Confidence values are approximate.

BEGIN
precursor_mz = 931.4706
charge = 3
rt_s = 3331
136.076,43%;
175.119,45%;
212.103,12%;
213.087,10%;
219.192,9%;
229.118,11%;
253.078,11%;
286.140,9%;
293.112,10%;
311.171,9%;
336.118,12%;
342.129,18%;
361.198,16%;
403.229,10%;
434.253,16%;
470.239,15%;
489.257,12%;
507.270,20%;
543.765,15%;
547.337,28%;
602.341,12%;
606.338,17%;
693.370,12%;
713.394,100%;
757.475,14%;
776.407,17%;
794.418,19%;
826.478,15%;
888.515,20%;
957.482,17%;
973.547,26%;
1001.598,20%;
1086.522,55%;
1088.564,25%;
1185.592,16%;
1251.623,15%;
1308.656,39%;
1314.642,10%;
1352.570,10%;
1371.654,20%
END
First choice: [iTRAQ8plex]-SDVSTYEVEGIGYDFIPNVLDR
How sure: 0.99
Elemental formula: C118[13C]7H190N29[15N]O42
Theoretical neutral mass: 2791.3859 Da
Error: +1.5 ppm
Explained intensity: 74%
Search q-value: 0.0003
From protein: Cystathionine beta-synthase (C7M84_021871, A0A3R7PF73)
Residues: 265-286
Taxon: Penaeus vannamei
Observed mass: 2791.390 Da
Stretches of unproven order: S1-D2, P17-V19, L20-D21
Ion assignments:
y1: 175.119
y3: 403.229
y6: 713.394
y7: 826.478
y8: 973.547
y9: 1088.564
y10: 1251.623
y11: 1308.656
b2: 507.270
b3: 606.338
b4: 693.370
b5: 794.418
b6: 957.482
b7: 1086.522
b8: 1185.592
b9: 1314.642
b10: 1371.654
b2-H2O: 489.257
b5-H2O: 776.407
internal PN: 212.103
internal EV: 229.118
internal VEG: 286.140
internal YE: 293.112
internal PNV: 311.171
internal GYD: 336.118
imm. Y: 136.076

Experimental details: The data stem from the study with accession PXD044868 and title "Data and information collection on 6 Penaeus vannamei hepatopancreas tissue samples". The specimen is from Penaeus vannamei. Recorded for this sample: material: hepatopancreas; treatment: white spot syndrome virus infection; time: 12 h post infection. Digestion was done with trypsin. The peptides were measured on Q Exactive HF.